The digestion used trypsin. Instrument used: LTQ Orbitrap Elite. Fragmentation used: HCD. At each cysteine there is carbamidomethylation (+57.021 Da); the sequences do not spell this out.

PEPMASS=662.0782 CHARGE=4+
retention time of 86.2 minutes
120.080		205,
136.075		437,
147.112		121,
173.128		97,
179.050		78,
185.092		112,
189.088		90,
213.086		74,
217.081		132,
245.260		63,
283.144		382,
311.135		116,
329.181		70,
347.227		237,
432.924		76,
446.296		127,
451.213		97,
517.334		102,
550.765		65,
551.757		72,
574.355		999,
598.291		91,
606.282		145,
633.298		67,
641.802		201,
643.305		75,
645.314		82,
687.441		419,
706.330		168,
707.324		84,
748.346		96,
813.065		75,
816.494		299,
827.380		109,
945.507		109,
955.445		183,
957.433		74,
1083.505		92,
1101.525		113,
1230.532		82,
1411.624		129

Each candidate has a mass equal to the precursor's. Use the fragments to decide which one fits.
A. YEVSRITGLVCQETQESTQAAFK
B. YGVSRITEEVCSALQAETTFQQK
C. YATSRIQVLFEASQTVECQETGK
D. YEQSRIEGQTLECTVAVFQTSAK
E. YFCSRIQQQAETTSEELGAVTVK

E; YFCSRIQQQAETTSEELGAVTVK.

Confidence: 0.99
Matched peaks: {"120.080": "immonium F", "136.075": "immonium Y", "147.112": "y1", "189.088": "internal TS", "217.081": "internal SE", "283.144": "a2", "311.135": "b2", "329.181": "internal GAVT", "347.227": "y3", "446.296": "y4", "517.334": "y5", "574.355": "y6", "606.282": "b9++", "633.298": "b10-NH3++", "641.802": "b10++", "687.441": "y7", "706.330": "b11++", "748.346": "b12-NH3++", "816.494": "y8", "827.380": "b6", "945.507": "y9", "955.445": "b7", "1083.505": "b8", "1411.624": "b11"}